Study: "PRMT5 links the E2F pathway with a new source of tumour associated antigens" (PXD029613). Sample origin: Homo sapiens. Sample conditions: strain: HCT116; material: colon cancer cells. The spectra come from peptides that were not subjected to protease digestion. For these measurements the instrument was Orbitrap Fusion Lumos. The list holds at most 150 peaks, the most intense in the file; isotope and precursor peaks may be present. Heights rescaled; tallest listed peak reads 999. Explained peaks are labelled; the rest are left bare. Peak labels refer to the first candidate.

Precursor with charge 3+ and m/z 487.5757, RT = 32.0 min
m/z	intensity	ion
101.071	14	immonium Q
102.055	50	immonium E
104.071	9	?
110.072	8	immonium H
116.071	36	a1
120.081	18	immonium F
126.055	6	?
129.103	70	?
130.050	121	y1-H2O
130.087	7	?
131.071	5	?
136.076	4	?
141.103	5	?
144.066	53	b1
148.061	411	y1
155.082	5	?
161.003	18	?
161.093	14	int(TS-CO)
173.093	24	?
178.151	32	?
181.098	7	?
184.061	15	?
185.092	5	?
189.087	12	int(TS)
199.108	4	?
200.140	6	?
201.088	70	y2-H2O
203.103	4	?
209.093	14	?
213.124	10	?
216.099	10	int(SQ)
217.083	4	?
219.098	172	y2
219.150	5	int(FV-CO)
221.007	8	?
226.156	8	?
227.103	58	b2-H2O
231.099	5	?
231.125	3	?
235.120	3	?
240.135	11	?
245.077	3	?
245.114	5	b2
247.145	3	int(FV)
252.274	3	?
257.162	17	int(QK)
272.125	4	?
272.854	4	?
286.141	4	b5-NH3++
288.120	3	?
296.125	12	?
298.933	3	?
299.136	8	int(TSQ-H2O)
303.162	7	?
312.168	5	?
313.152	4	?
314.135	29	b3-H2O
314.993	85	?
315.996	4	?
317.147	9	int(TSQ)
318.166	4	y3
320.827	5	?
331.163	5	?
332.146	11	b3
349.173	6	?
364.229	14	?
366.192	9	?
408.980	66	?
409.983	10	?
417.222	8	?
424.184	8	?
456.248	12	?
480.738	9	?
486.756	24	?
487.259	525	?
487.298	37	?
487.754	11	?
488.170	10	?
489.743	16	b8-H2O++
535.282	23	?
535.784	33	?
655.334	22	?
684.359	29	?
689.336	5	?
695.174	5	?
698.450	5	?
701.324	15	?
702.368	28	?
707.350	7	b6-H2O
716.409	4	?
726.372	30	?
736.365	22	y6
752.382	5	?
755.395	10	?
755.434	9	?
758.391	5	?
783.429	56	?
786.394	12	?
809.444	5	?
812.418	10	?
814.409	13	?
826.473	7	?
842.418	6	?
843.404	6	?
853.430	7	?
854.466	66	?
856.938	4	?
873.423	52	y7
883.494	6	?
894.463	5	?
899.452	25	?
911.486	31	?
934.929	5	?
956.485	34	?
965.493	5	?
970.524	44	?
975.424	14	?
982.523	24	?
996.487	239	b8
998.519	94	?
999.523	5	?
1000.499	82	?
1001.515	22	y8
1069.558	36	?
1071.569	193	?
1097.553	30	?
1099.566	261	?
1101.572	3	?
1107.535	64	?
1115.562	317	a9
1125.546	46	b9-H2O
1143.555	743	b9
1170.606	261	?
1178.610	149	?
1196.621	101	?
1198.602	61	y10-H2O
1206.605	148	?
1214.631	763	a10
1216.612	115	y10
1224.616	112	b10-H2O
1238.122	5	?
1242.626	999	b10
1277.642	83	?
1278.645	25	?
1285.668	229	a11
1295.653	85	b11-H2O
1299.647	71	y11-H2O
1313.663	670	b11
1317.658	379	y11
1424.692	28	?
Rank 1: (ac)-TTSQKHRDFVAE (prob. 99%)
PTMs: acetylation on the N-terminus
Monoisotopic mass: 1459.7056 Da
Share of listed intensity explained: 64%
Bond coverage: 10 of 11
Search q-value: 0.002
From protein: Barrier-to-autointegration factor (BANF1, O75531)
Observed mass: 1459.705 Da
Stretches of unproven order: R7-D8